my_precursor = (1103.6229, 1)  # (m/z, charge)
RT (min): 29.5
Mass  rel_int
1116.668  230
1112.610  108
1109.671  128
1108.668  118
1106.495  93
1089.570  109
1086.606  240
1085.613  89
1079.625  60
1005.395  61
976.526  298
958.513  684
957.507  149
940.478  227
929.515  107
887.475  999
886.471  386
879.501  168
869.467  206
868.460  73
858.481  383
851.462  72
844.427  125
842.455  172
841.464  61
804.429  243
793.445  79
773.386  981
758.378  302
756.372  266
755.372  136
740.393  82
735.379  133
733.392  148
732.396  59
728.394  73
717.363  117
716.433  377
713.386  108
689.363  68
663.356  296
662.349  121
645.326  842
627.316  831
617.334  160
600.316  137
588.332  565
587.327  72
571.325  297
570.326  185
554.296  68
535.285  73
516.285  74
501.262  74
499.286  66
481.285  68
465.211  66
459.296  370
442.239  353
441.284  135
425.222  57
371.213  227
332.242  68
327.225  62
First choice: (-17.03)-QLYKEQLAK
Estimated confidence: very high, 99%
Modified residues: cyclisation to pyroglutamate on the N-terminus; Calculated mass: 1102.6023 Da; Precursor mass error: +12.1 ppm; Intensity explained: 46%; Bonds covered: 7 of 8; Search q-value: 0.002; Species: Homo sapiens; Residues the ladder does not order: Q1-L2
Annotation: 459.296 y4+; 588.332 y5+; 716.433 y6+; 879.501 y7+; 516.285 b4+; 645.326 b5+; 773.386 b6+; 886.471 b7+; 957.507 b8+; 441.284 y4-H2O+; 570.326 y5-H2O+; 627.316 b5-H2O+; 755.372 b6-H2O+; 868.460 b7-H2O+; 940.478 b8-NH3+; 617.334 a5+; 858.481 a7+; 929.515 a8+; 1085.613 precursor-H2O+; 499.286 KEQL internal

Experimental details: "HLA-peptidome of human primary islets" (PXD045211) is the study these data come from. Organism: Homo sapiens. Sample details: material: pancreatic islets; clinical group: non-diabetic donor; treatment: none (untreated); extract: HLA class I-bound peptides (W6/32 immunoprecipitation). The spectra come from peptides that were not subjected to protease digestion. Data were collected on timsTOF SCP.